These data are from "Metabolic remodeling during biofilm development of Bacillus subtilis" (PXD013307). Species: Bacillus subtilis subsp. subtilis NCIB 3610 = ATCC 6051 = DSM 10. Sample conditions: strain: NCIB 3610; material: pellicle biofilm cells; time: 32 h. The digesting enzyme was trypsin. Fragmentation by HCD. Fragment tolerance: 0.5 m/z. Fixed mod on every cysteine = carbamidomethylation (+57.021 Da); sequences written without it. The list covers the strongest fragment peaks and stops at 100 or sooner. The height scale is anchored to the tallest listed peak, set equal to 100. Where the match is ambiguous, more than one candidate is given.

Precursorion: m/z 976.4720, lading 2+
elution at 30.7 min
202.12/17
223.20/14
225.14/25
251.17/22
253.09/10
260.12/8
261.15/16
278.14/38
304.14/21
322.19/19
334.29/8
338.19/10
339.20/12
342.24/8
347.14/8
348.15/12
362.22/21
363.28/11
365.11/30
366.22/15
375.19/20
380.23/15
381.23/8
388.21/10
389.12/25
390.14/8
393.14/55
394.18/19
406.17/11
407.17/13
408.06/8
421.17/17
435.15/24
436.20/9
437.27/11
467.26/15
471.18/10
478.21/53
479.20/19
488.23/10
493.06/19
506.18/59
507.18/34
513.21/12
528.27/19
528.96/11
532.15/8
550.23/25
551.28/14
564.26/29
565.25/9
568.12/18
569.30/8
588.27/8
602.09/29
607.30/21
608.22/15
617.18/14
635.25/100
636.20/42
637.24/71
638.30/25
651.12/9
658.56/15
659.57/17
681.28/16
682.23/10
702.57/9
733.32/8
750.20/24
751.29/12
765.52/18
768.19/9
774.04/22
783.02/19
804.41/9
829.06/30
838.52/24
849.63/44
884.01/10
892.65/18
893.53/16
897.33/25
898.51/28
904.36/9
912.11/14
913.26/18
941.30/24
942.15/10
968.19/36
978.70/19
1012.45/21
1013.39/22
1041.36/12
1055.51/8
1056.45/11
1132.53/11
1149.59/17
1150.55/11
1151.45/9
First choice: APSHLEPAHDFISGSQMK 0.99
PTMs: none
Formula: C85H130N24O27S
Monoisotopic mass: 1950.9258 Da
Precursor error: +1.9 ppm
Intensity explained: 38%
Bonds covered: 10 of 17
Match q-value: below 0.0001
Residues the ladder does not order: A1-H4, P7-A8, F11-I12, G14-S15, M17-K18
Labelled peaks: 635.25 = b6, 637.24 = y6, 506.18 = b5, 393.14 = b4, 478.21 = a5, 636.20 = b6 M+1, 278.14 = y2, 365.11 = a4, 638.30 = y6 M+1, 389.12 = y3-NH3, 550.23 = y5, 897.33 = y8, 1012.45 = y9, 607.30 = a6, 375.19 = b4-H2O, 394.18 = b4 M+1, 1149.59 = y10, 617.18 = b6-H2O, 1150.55 = y10 M+1, 406.17 = y3, 488.23 = b5-H2O, 260.12 = y2-H2O, 1055.51 = b10, 733.32 = y7-NH3, 390.14 = y3-NH3 M+1